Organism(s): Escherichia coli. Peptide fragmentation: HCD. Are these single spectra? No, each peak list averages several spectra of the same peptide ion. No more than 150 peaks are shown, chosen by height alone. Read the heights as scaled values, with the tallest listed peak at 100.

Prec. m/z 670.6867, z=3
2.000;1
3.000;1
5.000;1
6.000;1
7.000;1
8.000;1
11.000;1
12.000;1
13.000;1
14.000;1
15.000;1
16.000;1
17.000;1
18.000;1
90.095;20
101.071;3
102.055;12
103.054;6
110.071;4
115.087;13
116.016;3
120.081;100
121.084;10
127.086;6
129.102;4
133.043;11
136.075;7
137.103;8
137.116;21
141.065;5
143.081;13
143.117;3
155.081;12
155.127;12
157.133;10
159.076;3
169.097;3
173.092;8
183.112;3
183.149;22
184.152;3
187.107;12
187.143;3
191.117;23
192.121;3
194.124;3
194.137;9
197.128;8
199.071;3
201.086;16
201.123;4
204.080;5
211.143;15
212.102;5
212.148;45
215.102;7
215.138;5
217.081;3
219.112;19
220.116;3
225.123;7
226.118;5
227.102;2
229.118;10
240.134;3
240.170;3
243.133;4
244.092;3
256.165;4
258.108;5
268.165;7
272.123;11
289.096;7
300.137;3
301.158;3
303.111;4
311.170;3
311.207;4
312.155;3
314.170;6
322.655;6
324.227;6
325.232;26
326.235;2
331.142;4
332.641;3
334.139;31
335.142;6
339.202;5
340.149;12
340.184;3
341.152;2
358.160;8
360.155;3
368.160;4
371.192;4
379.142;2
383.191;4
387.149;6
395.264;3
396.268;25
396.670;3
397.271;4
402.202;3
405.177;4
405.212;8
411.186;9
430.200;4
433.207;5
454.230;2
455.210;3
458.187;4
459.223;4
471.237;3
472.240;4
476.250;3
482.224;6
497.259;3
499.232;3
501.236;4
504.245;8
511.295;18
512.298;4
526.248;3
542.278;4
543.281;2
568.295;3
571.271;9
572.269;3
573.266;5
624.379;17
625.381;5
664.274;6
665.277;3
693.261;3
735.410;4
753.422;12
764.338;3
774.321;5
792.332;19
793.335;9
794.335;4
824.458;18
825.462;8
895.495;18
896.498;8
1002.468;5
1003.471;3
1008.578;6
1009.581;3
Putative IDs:
  FADVAC(cam)AGPLLAAELDALGK(+8), probability 99%
Mods: carbamidomethylation on C6 and a heavy SILAC label on K20
Molecular formula: C83[13C]6H144N20[15N]2O28S
Calculated mass: 2009.0383 Da
Matched intensity: 75%
Taxon: Escherichia coli
Labelled peaks: 155.127: y1, 212.148: y2, 325.232: y3, 396.268: y4, 511.295: y5, 624.379: y6, 753.422: y7, 824.458: y8, 895.495: y9, 1008.578: y10, 219.112: b2, 334.139: b3, 433.207: b4, 504.245: b5, 664.274: b6, 792.332: b8, 1002.468: b10, 137.116: y1-H2O, 194.137: y2-H2O, 735.410: y7-H2O, 774.321: b8-H2O, 191.117: a2, 405.212: a4, 476.250: a5, 764.338: a8, 115.087: int. AA-CO, 127.086: int. GP-CO, 143.081: int. AA, 155.081: int. GP, 173.092: int. AE-CO, 183.149: int. PL-CO, 187.107: int. DV-CO, 201.086: int. AE, 201.123: int. LD-CO, 211.143: int. PL, 215.102: int. DV, 215.138: int. EL-CO, 225.123: int. EL-H2O, 226.118: int. AGP, 229.118: int. LD, 243.133: int. EL, 256.165: int. LAA, 268.165: int. GPL, 272.123: int. AAE, 289.096: int. C(cam)AG, 303.111: int. AC(cam)A, 314.170: int. AEL, 324.227: int. PLL, 331.142: int. VAC(cam), 339.202: int. AGPL, 340.149: int. ELD-H2O, 358.160: int. ELD, 395.264: int. PLLA, 102.055: imm. E, 120.081: imm. F, 133.043: imm. C(cam), 121.084: imm. F isotope, 184.152: int. PL-CO isotope, 192.121: a2 isotope, 220.116: b2 isotope, 326.235: y3 isotope, 335.142: b3 isotope, 341.152: int. ELD-H2O isotope, 397.271: y4 isotope, 512.298: y5 isotope, 625.381: y6 isotope, 665.277: b6 isotope, 793.335: b8 isotope, 794.335: b8 2nd isotope, 825.462: y8 isotope, 896.498: y9 isotope, 1003.471: b10 isotope, 1009.581: y10 isotope